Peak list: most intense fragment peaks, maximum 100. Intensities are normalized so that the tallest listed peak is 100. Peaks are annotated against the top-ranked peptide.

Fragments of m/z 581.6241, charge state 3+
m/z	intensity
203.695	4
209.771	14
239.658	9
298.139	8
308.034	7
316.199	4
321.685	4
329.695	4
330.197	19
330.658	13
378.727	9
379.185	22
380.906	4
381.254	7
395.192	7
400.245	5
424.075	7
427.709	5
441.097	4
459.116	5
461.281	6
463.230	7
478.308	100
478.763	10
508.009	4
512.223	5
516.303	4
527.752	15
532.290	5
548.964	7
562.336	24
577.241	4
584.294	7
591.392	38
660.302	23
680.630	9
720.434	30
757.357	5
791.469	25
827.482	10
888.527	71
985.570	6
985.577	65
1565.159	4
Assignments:
381.254 → y3
478.308 → y4
239.658 → y4++
591.392 → y5
720.434 → y6
791.469 → y7
888.527 → y8
985.577 → y9
512.223 → b8++
461.281 → y4-NH3
330.658 → b5-H3PO4++
757.357 → b6-H3PO4
379.185 → b6-H3PO4++
427.709 → b7-H3PO4++
463.230 → b8-H3PO4++
527.752 → b9-H3PO4++
584.294 → b10-H3PO4++
548.964 → parent-H3PO4+++
298.139 → PAE internal
395.192 → PPAE internal
Candidate sequences:
1) K[+4.0251]R[+6.0201]S[+79.9663]ES[+79.9663]PPAELPSLR[+6.0201] 0.99
Modified residues: a SILAC label on K1, a heavy SILAC label on R2, phosphorylation on S3, phosphorylation on S5 and a heavy SILAC label on R14; Molecular formula: C55[13C]12H113[2H]4N21O28P2; Theoretical neutral mass: 1741.8506 Da; Precursor mass error: -0.1 ppm; Bond coverage: 7 of 13; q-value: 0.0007; Protein: E3 ubiquitin-protein ligase TRIP12 (TRIP12, Q14669); Location: 308-321

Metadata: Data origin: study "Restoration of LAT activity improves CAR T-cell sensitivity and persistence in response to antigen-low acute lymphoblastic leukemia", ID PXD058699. Species of origin: Homo sapiens. Proteins were subjected to digestion with trypsin. MS used: Q Exactive HF-X. Where isotope peaks gave a fragment's charge, it was converted to its singly charged m/z.